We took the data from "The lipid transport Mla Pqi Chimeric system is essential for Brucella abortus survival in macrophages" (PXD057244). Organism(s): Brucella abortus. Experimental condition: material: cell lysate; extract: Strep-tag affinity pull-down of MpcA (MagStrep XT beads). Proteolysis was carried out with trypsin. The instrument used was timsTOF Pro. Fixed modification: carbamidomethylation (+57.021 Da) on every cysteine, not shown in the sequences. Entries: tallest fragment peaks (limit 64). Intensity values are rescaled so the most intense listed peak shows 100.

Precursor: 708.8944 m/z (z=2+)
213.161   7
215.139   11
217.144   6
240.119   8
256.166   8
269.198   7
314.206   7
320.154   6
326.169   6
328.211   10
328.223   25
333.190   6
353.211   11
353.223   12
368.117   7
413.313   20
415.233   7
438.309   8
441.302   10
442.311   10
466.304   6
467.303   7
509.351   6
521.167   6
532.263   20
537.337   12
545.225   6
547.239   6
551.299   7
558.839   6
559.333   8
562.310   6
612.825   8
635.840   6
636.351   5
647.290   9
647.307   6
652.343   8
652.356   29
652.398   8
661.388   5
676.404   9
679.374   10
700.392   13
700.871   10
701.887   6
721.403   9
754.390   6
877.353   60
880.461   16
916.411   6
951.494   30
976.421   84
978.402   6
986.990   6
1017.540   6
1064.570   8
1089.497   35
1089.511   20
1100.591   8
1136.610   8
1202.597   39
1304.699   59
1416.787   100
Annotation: 679.37 = y7, 880.46 = y9, 951.49 = y10, 1064.57 = y11, 652.36 = y14(2+), 353.22 = b4, 466.30 = b5, 537.34 = b6, 1100.59 = b12, 438.31 = a5, 700.39 = parent-17(2+), 1416.79 = parent
Shortlist: {"LPAALANSGGTFLGK": "high"}
PTMs: none; Monoisotopic mass: 1415.7773 Da; Error: -2.1 ppm; Protein match: Alanine racemase (alr, Q2YIU9); Species: Brucella abortus
Probably mixed in: TILIVDDDEDLR, charge 2, m/z 708.86; its peaks: 215.14 = b2, 328.22 = b3, 877.35 = y7, 976.42 = y8, 1089.51 = y9, 1202.60 = y10